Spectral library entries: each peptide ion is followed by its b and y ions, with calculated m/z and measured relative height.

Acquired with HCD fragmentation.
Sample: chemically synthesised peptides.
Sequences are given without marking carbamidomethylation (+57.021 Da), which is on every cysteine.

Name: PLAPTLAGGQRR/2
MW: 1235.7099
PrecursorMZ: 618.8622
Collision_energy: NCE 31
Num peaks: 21
175.119 41 y1
211.144 70 b2
282.181 60 b3
331.220 2 y2
379.234 4 b4
429.749 2 y8^2+
478.275 100 y9^2+
480.282 4 b5
513.794 84 y10^2+
516.300 3 y4
570.336 24 y11^2+
573.322 10 y5
593.366 4 b6
644.359 13 y6
664.403 2 b7
757.443 4 y7
858.490 5 y8
955.543 40 y9
1026.580 10 y10
1062.605 17 b11
1139.664 3 y11

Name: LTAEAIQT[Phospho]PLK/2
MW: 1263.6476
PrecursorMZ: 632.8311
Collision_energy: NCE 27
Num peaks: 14
147.113 15 y1
215.139 45 b2
357.250 14 y3
415.219 12 b4
486.256 18 b5
525.765 5 y9^2+
538.264 15 y4
576.289 8 y10^2+
666.322 21 y5
779.406 42 y6
850.443 68 y7
979.486 43 y8
1050.523 100 y9
1151.571 21 y10

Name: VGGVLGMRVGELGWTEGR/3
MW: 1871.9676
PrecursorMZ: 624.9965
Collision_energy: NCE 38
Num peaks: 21
157.097 32 b2
175.119 18 y1
214.119 77 b3
232.140 47 y2
313.187 10 b4
361.183 8 y3
462.231 18 y4
648.310 10 y5
695.848 9 y12^2+
705.331 29 y6
724.359 80 y13^2+
770.434 2 b8
780.901 97 y14^2+
818.416 18 y7
830.435 9 y15^2+
858.946 33 y16^2+
887.457 100 y17^2+
947.458 4 y8
1004.480 24 y9
1055.567 5 b11
1103.548 16 y10

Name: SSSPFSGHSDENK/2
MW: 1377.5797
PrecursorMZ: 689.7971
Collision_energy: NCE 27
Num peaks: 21
147.113 3 y1
175.071 3 b2
261.156 10 y2
390.198 7 y3
505.225 4 y4
510.723 5 y9^2+
559.249 100 y10^2+
592.257 8 y5
593.257 2 b6
602.765 46 y11^2+
646.281 4 y12^2+
729.316 7 y6
786.338 11 y7
787.337 5 b8
873.370 22 y8
874.369 4 b9
989.396 6 b10
1020.438 11 y9
1117.491 30 y10
1118.438 10 b11
1204.523 5 y11

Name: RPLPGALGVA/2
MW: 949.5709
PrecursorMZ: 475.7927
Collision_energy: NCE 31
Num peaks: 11
189.123 5 y2
254.161 2 b2
296.682 5 b6^2+
353.224 4 b7^2+
367.245 3 b3
381.735 9 b8^2+
521.319 3 b5
592.357 33 b6
705.441 11 b7
762.462 100 b8
861.531 4 b9

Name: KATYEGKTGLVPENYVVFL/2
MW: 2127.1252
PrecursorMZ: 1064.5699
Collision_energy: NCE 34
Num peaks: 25
132.102 3 y1
200.139 12 b2
279.170 43 y2
301.187 13 b3
378.239 4 y3
464.250 9 b4
574.819 8 b11^2+
593.293 26 b5
623.346 5 b12^2+
650.314 8 b6
687.867 10 b13^2+
744.888 37 b14^2+
778.409 19 b7
826.420 72 b15^2+
875.954 30 b16^2+
879.457 7 b8
925.488 11 b17^2+
936.479 5 b9
980.509 6 y8
999.023 2 b18^2+
1000.522 5 y18^2+
1049.563 24 b10
1148.631 100 b11
1374.726 2 b13
1488.769 2 b14

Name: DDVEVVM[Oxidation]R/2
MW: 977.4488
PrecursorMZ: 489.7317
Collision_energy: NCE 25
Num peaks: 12
175.119 4 y1
231.061 32 b2
322.154 9 y2
330.130 25 b3
374.705 18 y6^2+
421.223 38 y3
459.172 19 b4
520.291 59 y4
558.241 6 b5
649.334 100 y5
657.309 1 b6
748.402 22 y6

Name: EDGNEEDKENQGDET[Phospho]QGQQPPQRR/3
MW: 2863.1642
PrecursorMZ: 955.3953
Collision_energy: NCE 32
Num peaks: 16
175.119 16 y1
245.077 7 b2
327.196 100 y5^2+
391.225 14 y6^2+
416.141 8 b4
483.765 32 y8^2+
545.184 9 b5
547.794 50 y9^2+
653.384 14 y5
702.823 16 y11^2+
788.847 10 y13^2+
909.898 9 y15^2+
974.419 8 y16^2+
1038.466 11 y17^2+
1095.980 9 y18^2+
1160.501 12 y19^2+

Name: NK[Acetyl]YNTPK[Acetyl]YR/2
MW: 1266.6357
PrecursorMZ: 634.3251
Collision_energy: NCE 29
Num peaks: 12
175.119 6 y1
285.156 74 b2
338.182 7 y2
448.219 18 b3
508.288 1 y3
562.262 1 b4
577.304 4 y8^2+
605.341 45 y4
663.310 1 b5
706.388 21 y5
820.431 52 y6
983.495 100 y7

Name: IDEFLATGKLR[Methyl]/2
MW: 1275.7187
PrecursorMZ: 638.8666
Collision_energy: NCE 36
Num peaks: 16
189.135 43 y1
229.118 65 b2
302.219 8 y2
358.161 41 b3
386.756 6 y7^2+
460.290 7 y8^2+
487.335 23 y4
505.229 6 b4
524.811 5 y9^2+
582.325 7 y10^2+
588.383 49 y5
659.420 100 y6
772.504 70 y7
919.572 36 y8
1048.615 19 y9
1163.642 16 y10

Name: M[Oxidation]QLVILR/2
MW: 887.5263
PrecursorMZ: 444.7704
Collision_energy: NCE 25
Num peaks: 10
175.119 13 y1
276.101 45 b2
288.203 19 y2
389.185 36 b3
401.287 48 y3
488.254 10 b4
500.355 91 y4
601.338 3 b5
613.440 100 y5
741.498 15 y6

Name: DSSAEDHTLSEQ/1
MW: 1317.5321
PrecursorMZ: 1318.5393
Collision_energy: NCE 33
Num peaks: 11
147.076 7 y1
361.135 8 b4
476.235 6 y4
490.178 10 b5
605.205 17 b6
742.264 100 b7
829.369 11 y7
843.312 94 b8
956.396 29 b9
1043.428 12 b10
1172.470 8 b11

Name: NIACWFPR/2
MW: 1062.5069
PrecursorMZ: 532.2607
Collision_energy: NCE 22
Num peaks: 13
228.134 35 b2
272.172 9 y2
299.171 10 b3
383.179 2 y5^2+
418.697 5 y6^2+
419.240 6 y3
459.202 3 b4
475.239 5 y7^2+
605.319 10 y4
645.281 2 b5
765.350 24 y5
792.350 3 b6
836.387 100 y6

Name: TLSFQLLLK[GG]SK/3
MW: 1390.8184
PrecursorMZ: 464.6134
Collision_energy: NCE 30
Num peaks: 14
147.113 4 y1
215.139 17 b2
234.145 16 y2
295.187 5 y4^2+
302.171 5 b3
449.239 2 b4
476.283 50 y3
577.298 17 b5
589.367 100 y4
690.382 12 b6
702.451 44 y5
803.466 3 b7
815.535 19 y6
943.594 9 y7